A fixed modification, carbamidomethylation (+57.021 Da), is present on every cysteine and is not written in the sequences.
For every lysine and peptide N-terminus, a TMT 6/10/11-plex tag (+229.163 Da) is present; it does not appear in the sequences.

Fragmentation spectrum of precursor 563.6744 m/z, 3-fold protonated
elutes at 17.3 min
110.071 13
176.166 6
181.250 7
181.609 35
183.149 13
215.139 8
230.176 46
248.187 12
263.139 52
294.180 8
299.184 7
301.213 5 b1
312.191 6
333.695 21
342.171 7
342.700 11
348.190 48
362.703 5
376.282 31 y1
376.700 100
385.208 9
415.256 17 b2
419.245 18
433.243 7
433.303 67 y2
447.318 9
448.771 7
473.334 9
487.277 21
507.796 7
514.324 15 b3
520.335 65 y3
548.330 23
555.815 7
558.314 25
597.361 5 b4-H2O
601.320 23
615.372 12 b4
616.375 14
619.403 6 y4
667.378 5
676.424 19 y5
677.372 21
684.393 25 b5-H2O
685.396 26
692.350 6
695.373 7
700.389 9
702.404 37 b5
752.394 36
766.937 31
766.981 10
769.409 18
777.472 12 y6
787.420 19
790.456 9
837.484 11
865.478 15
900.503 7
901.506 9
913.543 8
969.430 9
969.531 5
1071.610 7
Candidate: ANVTSPITGVSGK (99%)
PTMs: only the fixed ones; Chemical formula: C68[13C]8H131N17[15N]2O23; Share of listed intensity explained: 27%; Backbone bonds with an ion: 11 of 12; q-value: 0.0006; Source protein: Multidrug resistance protein MdtE (mdtE, Q8X4L0); Position in protein: 170-182; Stretches of unproven order: P6-I7

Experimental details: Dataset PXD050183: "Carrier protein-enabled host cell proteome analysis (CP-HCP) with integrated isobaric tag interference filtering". The sample derives from Escherichia coli. Recorded for this sample: strain: DH5-alpha; material: cell lysate digest; medium: LB broth. Enzymatic digestion was performed using trypsin. The instrument in this experiment was Orbitrap Fusion; ions were fragmented by HCD.